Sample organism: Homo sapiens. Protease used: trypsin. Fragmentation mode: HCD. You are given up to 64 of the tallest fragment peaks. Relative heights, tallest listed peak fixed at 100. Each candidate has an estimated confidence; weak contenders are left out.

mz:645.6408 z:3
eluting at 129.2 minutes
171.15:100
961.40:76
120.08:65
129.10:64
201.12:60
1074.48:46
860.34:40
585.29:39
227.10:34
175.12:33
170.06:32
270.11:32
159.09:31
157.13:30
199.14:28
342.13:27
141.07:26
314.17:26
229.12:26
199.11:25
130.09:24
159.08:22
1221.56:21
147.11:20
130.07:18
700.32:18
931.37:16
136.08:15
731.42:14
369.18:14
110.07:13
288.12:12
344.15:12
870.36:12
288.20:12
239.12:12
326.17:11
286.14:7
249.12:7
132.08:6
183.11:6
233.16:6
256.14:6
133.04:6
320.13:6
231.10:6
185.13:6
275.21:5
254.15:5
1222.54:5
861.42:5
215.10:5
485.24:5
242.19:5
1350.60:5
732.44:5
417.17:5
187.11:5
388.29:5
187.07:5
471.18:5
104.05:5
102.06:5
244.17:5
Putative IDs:
#1 VVDLGTEFLTC(+57.02)DC(+57.02)HLR	0.99
Mods: carbamidomethylation on C11 and carbamidomethylation on C13
Molecular formula: C82H131N23O27S2
Monoisotopic mass: 1933.9026 Da
Precursor error: -1.1 ppm
Bonds covered: 10 of 15
Source protein: Adhesion G protein-coupled receptor A2 (ADGRA2, Q96PE1)
Organism: Homo sapiens
Precursor neutral mass: 1933.901 Da
Order not fixed by the main ion series: L4-E7, C13-H14
Fragment annotation: y1 175.12; y2 288.20; y4 585.29; y5 700.32; y6 860.34; y7 961.40; y8 1074.48; y9 1221.56; b2 199.14; b3 314.17; b8 861.42; a2 171.15; int GT-H2O 141.07; int GT 159.08; int VD-CO 187.11; int DL-CO 201.12; int VD 215.10; int DL 229.12; int TE 231.10; int GTE-H2O 270.11; int DLG 286.14; int GTE 288.12; imm(E) 102.06; imm(H) 110.07; imm(F) 120.08; imm(C(cam)) 133.04